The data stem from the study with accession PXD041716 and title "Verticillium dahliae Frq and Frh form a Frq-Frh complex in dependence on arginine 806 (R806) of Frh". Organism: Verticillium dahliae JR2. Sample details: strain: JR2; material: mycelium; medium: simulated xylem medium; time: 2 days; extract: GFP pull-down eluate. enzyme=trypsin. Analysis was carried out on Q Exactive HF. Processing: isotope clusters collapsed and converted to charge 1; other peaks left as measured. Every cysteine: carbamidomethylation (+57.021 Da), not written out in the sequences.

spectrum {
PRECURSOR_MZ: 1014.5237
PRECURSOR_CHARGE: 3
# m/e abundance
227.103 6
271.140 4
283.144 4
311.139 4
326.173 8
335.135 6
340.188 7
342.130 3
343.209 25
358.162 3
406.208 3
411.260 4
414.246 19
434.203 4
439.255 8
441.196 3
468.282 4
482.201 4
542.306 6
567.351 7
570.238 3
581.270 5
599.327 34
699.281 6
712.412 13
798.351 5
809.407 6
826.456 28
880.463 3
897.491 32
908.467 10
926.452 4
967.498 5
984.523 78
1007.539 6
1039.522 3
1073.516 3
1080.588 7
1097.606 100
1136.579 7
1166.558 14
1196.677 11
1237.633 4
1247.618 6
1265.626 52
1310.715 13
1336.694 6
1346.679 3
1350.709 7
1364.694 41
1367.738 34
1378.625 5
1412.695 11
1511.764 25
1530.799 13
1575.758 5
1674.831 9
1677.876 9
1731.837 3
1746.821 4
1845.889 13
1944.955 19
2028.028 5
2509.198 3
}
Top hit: VPEIKPEDVEEVFYGNVLSANLGQAPAR
Confidence in the match: very strong
Modifications: none
Elemental formula: C136H213N35O44
Monoisotopic mass: 3040.5506 Da
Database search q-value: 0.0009
Taxon: Verticillium dahliae
Order not shown by the fragments: V1-E3, P6-D8, P26-R28
Fragment assignments:
227.103 → int(PE)
271.140 → int(GNV)
283.144 → int(FY-CO)
311.139 → int(FY)
326.173 → b3
335.135 → int(YGN)
340.188 → int(PEI)
342.130 → int(PED)
343.209 → y3
358.162 → int(VEE)
411.260 → a4
414.246 → y4
434.203 → int(YGNV)
439.255 → b4
441.196 → int(PEDV)
468.282 → int(PEIK)
482.201 → int(FYGN)
542.306 → y5
567.351 → b5
570.238 → int(PEDVE)
599.327 → y6
699.281 → int(PEDVEE)
712.412 → y7
826.456 → y8
880.463 → y9-NH3
897.491 → y9
908.467 → b8
967.498 → y10-NH3
984.523 → y10
1007.539 → b9
1080.588 → y11-NH3
1097.606 → y11
1136.579 → b10
1196.677 → y12
1237.633 → a11
1247.618 → b11-H2O
1265.626 → b11
1310.715 → y13
1336.694 → a12
1346.679 → b12-H2O
1350.709 → y14-NH3
1364.694 → b12
1367.738 → y14
1511.764 → b13
1530.799 → y15
1674.831 → b14
1677.876 → y16
1731.837 → b15
1845.889 → b16
1944.955 → b17